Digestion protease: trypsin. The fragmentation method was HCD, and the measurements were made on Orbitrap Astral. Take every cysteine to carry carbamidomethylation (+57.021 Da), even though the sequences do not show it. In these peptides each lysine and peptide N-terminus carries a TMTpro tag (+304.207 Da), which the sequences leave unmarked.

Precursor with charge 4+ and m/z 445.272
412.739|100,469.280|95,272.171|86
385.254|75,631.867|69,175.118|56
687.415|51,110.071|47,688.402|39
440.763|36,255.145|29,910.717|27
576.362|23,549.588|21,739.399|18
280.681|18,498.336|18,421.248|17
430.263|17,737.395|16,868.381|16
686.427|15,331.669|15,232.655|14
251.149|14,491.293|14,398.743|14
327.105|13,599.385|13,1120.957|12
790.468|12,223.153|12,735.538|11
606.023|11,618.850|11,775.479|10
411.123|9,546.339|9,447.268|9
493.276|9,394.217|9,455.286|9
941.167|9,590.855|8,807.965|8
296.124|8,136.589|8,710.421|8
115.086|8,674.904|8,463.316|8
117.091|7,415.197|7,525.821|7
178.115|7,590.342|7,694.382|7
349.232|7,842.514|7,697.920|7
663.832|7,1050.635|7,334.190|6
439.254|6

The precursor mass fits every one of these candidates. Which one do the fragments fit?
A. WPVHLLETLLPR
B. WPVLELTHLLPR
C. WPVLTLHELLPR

A

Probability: 0.99
Marked peaks: Imm-H at 110.071, y2(2+) at 136.589, y1 at 175.118, internal HL-28 at 223.153, internal HL at 251.149, y2-17 at 255.145, y2 at 272.171, y3 at 385.254, b4(2+) at 412.739, p-18(4+) at 440.763, internal PVHL at 447.268, b5(2+) at 469.280, b1 at 491.293, internal HLLE at 493.276, y4 at 498.336, b6(2+) at 525.821, b7(2+) at 590.342, y5 at 599.385, b8-18(2+) at 631.867, b3 at 687.415, b9-18(2+) at 688.402, y6-18 at 710.421, b6 at 1050.635